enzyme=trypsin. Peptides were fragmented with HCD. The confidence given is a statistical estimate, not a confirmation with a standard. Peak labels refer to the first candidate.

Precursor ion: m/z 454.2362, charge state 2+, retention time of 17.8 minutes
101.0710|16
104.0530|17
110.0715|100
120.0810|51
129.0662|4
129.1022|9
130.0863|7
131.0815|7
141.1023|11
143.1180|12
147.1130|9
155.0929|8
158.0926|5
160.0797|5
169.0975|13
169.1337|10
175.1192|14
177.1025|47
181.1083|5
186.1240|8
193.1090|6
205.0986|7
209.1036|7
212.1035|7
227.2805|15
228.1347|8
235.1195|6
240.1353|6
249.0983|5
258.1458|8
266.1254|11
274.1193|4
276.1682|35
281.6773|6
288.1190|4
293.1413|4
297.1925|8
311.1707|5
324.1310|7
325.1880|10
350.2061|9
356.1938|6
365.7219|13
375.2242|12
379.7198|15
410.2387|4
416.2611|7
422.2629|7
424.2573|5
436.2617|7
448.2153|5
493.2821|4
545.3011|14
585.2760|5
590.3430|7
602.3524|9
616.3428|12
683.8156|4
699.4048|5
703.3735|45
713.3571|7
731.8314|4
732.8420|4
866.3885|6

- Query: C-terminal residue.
  Arginine (R)

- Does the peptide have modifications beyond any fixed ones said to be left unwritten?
  No modification to report.

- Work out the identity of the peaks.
  Imm-Q: 101.0710
Imm-F: 120.0810
y1-NH3: 158.0926
y1: 175.1192
a2: 177.1025
b2: 205.0986
b3-H2O: 274.1193
internal SAE: 288.1190
y3: 416.2611
y4: 545.3011
y5: 616.3428
y6: 703.3735

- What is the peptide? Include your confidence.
  FGSAEQLR
Probability correct: 0.99

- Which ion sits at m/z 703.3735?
  Peak at m/z 703.3735, assigned y6: the last 6 residues (SAEQLR), charge 1+.

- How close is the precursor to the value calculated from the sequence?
  Expected m/z 454.2352; deviation +2.1 ppm.

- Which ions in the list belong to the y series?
  y1, y3, y4, y5 and y6.

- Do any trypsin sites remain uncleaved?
  No missed cleavages.